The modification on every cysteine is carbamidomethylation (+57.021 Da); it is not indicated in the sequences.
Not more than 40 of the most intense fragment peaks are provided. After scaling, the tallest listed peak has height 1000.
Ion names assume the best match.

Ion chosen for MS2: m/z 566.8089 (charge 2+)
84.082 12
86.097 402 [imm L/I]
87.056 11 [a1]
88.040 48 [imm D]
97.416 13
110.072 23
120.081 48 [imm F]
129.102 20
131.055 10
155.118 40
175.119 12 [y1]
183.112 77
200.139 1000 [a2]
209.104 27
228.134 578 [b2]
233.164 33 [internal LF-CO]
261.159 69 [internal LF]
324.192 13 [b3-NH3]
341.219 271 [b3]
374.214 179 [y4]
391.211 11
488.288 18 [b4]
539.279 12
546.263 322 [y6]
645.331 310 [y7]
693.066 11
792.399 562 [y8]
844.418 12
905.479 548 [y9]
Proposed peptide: NILFVGDAAGR - firm
Formula: C50H81N15O15; Theoretical neutral mass: 1131.6037 Da; Precursor error: -0.4 ppm; Protein: Putative FAD-dependent, fixCX-like electron-transfer flavoprotein (fixC, A0A060HIH7); Protein positions: 386-396; Protein's organism: Nitrososphaera viennensis; Neutral mass: 1131.603 Da; Residues the ladder does not order: N1-I2, G6-D7, A8-G10

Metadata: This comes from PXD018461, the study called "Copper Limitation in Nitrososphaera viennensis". Taxon: Nitrososphaera viennensis EN76. Conditions of this sample: strain: EN76; material: cells; treatment: copper limitation (TETA chelator); time: 13 days; extract: TRIzol protein extract. Enzymatic digestion was performed using trypsin. Acquisition was done on Q Exactive Plus. These are deconvoluted peaks, so an ion of higher charge, the precursor included, can appear at its 1+ m/z.